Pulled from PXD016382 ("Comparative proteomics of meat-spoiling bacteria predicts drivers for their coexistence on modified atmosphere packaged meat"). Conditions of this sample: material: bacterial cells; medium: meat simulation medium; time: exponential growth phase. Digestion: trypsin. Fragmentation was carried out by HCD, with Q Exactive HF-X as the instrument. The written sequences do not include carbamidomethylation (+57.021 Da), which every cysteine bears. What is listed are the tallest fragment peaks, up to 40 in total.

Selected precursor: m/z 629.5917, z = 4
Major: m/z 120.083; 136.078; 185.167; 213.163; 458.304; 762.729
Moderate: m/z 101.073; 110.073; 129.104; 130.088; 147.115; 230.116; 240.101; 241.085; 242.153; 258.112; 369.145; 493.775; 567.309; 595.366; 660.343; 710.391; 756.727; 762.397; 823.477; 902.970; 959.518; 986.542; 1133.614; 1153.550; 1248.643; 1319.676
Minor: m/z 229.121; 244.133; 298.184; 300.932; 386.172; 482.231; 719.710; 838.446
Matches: {"VIQEQIEDKIADFYLDHPTIK": "secure"}
Molecular formula: C115H179N27O36
Monoisotopic mass: 2514.3006 Da
Share of listed intensity explained: 82%
Backbone bonds with an ion: 13 of 20
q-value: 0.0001
Stretches of unproven order: V1-I2, Q3-Q5, D8-I10, P18-I20
Peak identities: 147.115 y1 | 458.304 y4 | 595.366 y5 | 298.184 y5(2+) | 710.391 y6 | 823.477 y7 | 986.542 y8 | 493.775 y8(2+) | 1133.614 y9 | 567.309 y9(2+) | 1248.643 y10 | 1319.676 y11 | 660.343 y11(2+) | 838.446 y14(2+) | 902.970 y15(2+) | 959.518 y16(2+) | 213.163 b2 | 129.104 y1-H2O | 130.088 y1-NH3 | 185.167 a2 | 229.121 int. LD | 230.116 int. QE-CO | 240.101 int. QE-H2O | 242.153 int. IQ | 244.133 int. DK | 258.112 int. QE | 386.172 int. QEQ | 101.073 immonium Q | 110.073 immonium H | 120.083 immonium F | 136.078 immonium Y